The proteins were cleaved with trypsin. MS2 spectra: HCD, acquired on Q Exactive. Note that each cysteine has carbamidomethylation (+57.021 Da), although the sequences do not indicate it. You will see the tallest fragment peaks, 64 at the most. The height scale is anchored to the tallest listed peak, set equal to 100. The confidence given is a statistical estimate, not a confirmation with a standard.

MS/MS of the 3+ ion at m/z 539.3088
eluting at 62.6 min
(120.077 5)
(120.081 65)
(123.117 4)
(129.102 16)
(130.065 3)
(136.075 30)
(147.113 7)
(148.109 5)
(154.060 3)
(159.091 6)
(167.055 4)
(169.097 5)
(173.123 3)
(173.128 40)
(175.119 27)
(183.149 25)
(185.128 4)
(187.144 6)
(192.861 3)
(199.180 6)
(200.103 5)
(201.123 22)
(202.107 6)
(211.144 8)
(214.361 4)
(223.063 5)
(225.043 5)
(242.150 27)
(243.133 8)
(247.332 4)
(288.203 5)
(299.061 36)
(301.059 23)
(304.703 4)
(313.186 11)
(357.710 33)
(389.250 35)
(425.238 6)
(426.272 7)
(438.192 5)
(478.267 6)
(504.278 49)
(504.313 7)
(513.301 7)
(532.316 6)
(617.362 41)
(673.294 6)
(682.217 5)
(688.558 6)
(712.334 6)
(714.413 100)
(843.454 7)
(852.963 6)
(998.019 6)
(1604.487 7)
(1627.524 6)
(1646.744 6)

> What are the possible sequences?
SLLQAFLEPLDTLR, probability 99%

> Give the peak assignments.
175.119 [y1], 288.203 [y2], 389.250 [y3], 504.278 [y4], 617.362 [y5], 714.413 [y6], 357.710 [y6++], 843.454 [y7], 201.123 [b2], 513.301 [b5], 425.238 [b4-NH3], 173.128 [a2], 183.149 [internal-PL-CO], 200.103 [internal-QA], 211.144 [internal-PL], 242.150 [internal-LQ], 243.133 [internal-LE], 313.186 [internal-LQA], 426.272 [internal-LLQA], 120.081 [immonium F]